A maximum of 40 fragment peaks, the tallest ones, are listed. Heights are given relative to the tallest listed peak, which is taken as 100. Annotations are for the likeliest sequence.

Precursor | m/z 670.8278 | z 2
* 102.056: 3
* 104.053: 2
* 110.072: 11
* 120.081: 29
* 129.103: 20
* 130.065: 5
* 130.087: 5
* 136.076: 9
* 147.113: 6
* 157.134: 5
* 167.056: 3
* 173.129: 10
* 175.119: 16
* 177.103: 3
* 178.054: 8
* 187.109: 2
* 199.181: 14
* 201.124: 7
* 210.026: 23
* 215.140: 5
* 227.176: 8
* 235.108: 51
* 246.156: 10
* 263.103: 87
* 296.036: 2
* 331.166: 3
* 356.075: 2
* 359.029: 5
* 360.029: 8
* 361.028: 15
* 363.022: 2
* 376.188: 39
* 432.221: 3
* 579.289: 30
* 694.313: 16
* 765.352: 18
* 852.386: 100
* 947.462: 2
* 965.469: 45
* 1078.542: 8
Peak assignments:
175.119	y1
246.156	y2
432.221	y4
579.289	y5
694.313	y6
765.352	y7
852.386	y8
965.469	y9
263.103	b2
376.188	b3
947.462	y9-18
235.108	a2
173.129	int(IS-28)
199.181	int(LI-28)
201.124	int(IS)
227.176	int(LI)
102.056	imm. E
120.081	imm. F
First choice: DFLISADFGEAR
Confidence in the match: confident
Formula: C60H89N15O20
Mass error: +0.2 ppm
Matched intensity: 76%
Bond coverage: 9 of 11
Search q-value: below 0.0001
Observed mass: 1339.641 Da

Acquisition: Proteolysis: trypsin. Mass spectrometer: Q Exactive.